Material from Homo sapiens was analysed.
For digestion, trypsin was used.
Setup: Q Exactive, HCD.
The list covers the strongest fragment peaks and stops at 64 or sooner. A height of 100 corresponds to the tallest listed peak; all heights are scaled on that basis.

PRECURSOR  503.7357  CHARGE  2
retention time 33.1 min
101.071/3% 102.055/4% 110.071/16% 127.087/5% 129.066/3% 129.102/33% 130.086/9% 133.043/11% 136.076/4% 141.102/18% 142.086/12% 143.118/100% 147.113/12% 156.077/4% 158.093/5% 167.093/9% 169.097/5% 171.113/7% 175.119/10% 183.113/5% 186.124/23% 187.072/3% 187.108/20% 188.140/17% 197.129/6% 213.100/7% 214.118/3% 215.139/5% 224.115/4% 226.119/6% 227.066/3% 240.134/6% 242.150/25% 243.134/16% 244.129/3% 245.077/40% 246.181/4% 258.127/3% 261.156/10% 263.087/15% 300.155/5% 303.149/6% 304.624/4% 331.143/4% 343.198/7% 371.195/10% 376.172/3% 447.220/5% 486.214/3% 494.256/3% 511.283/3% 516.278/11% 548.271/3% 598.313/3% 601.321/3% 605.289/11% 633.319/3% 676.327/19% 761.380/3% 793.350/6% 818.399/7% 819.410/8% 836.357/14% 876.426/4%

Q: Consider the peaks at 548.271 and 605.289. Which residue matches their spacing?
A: Gap 57.018: glycine (G), residue mass 57.021.

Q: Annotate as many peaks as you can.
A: {"102.06": "imm E", "129.10": "y1-H2O", "130.09": "y1-NH3", "133.04": "imm C(cam)", "143.12": "a1", "147.11": "y1", "171.11": "b1", "224.12": "y4++", "244.13": "y2-NH3", "261.16": "y2", "303.15": "y6++", "331.14": "b2", "447.22": "y4", "548.27": "y5", "605.29": "y6", "676.33": "y7", "836.36": "y8"}

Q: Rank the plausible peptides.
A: {"[Carbamidomethyl]-LC[Carbamidomethyl]AGTGENK": 0.90}